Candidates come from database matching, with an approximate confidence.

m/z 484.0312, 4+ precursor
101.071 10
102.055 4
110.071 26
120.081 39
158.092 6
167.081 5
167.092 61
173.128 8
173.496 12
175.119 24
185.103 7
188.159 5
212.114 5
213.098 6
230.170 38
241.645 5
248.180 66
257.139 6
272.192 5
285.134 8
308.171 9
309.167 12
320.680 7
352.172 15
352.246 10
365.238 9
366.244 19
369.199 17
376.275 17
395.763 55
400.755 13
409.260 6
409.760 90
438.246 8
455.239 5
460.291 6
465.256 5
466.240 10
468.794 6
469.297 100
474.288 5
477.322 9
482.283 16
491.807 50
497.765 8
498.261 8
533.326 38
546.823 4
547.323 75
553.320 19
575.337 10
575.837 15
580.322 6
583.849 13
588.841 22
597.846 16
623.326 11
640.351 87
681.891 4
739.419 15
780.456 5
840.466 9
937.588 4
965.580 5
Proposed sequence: [+229.1629]-K[+229.1629]GSSFQTVSALH[+57.0215]R
Confidence: strong, 90%
Competing matches: none found
Monoisotopic mass: 1932.0947 Da
Mass error: +0.5 ppm
Share of listed intensity explained: 51%
Precursor neutral mass: 1932.096 Da
Order not fixed by the main ion series: K1-S3
Fragment assignments: 101.071 [immonium Q] | 110.071 [immonium H] | 120.081 [immonium F] | 158.092 [y1-NH3] | 175.119 [y1] | 185.103 [y2++] | 230.170 [cleaved tag] | 241.645 [y3++] | 308.171 [int(LH[+57.0215])] | 320.680 [y5++] | 352.172 [y2-NH3] | 366.244 [b3++] | 369.199 [y2] | 400.755 [b4-H2O++] | 409.760 [b4++] | 465.256 [y3-NH3] | 466.240 [int(SALH[+57.0215])] | 474.288 [b5-H2O++] | 482.283 [y3] | 547.323 [b6++] | 553.320 [y4] | 588.841 [b7-H2O++] | 597.846 [b7++] | 623.326 [y5-NH3] | 640.351 [y5] | 681.891 [b9-H2O++] | 739.419 [y6] | 840.466 [y7] | 937.588 [a5] | 965.580 [b5]

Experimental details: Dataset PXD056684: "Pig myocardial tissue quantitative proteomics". The specimen is from Sus scrofa domesticus. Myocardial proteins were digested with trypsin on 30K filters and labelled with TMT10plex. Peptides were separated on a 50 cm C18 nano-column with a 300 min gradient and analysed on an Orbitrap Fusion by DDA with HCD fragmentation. Conditions of this sample: strain: Large White; material: myocardial tissue. Peptides were generated by digestion with trypsin. How were the spectra acquired? On Orbitrap Fusion, using HCD.